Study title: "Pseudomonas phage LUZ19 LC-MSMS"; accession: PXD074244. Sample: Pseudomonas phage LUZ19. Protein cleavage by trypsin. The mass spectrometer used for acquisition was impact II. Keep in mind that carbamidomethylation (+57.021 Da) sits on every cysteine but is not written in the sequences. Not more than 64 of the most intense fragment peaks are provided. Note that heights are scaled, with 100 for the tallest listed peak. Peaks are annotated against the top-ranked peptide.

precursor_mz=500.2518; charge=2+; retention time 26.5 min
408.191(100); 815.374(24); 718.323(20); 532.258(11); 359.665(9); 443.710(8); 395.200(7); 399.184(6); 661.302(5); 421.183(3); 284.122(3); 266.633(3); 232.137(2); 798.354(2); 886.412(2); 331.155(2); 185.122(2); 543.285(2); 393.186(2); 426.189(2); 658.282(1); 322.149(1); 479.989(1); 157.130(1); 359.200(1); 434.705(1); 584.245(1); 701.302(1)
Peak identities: y(7)²⁺ 408.191 | y(7) 815.374 | y(6) 718.323 | y(4) 532.258 | y(6)²⁺ 359.665 | y(8)²⁺ 443.710 | y(3) 395.200 | y(7)-H2O²⁺ 399.184 | y(5) 661.302 | int. PGEH 421.183 | int. PGE 284.122 | y(4)²⁺ 266.633 | y(2) 232.137 | y(7)-NH3 798.354 | y(8) 886.412 | y(5)²⁺ 331.155 | y(5)-H2O²⁺ 322.149 | y(8)-H2O²⁺ 434.705 | int. PGEHY 584.245 | y(6)-NH3 701.302
First choice: LAPGEHYGR, probability 99%
Mods: none | Chemical formula: C44H66N14O13 | Share of listed intensity explained: 95% | Bond coverage: 7 of 8 | From protein: Head-tail connector protein (gp30, A9J7B4) | Precursor neutral mass: 998.489 Da | Peptide ends: one end was not made by the enzyme | Order not shown by the fragments: G8-R9